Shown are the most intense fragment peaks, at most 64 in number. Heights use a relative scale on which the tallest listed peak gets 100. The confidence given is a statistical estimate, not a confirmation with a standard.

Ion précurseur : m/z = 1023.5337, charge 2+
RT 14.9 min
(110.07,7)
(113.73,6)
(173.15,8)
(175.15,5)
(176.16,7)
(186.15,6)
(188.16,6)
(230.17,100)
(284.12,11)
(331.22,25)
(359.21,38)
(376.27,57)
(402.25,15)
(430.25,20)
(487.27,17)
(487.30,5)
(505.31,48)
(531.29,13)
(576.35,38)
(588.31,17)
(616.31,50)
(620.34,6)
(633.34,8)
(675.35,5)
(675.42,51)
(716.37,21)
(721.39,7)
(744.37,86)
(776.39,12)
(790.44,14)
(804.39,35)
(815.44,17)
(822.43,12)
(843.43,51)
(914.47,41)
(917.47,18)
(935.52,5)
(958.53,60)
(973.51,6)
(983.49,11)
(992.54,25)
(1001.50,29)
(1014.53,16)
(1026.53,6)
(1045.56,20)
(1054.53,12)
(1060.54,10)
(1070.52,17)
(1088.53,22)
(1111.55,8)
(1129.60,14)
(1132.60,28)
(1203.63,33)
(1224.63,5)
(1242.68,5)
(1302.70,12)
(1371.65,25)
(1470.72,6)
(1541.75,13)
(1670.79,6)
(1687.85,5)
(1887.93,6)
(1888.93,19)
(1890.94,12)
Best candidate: [TMT6plex]-EAGEQVASSPADVAEK[TMT6plex]
Reliability: 0.99
Also possible: none
Mods: a TMT 6/10/11-plex tag on the N-terminus and a TMT 6/10/11-plex tag on K16 | Precursor mass error: -7.5 ppm | Explained intensity: 79% | Bonds covered: 14 of 15 | Measured neutral mass: 2045.053 Da
Explained peaks:
376.27	y1 +K[TMT6plex]
505.31	y2 +E
576.35	y3 +A
675.42	y4 +V
790.44	y5 +D
958.53	y7 +PA
1045.56	y8 +S
1132.60	y9 +S
1203.63	y10 +A
1302.70	y11 +V
1687.85	y15
359.21	b1 +[TMT6plex]-E
430.25	b2 +A
487.27	b3 +G
616.31	b4 +E
744.37	b5 +Q
843.43	b6 +V
914.47	b7 +A
1001.50	b8 +S
1088.53	b9 +S
1371.65	b12 +PAD
1470.72	b13 +V
1541.75	b14 +A
1670.79	b15 +E
487.30	y2-H2O
983.49	b8-H2O
1070.52	b9-H2O
331.22	a1
402.25	a2
588.31	a4
716.37	a5
815.44	a6
973.51	a8
1060.54	a9
1014.53	precursor-H2O++
284.12	PAD internal
230.17	cleaved tag

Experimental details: Digest: trypsin. The peptide ions were fragmented by HCD.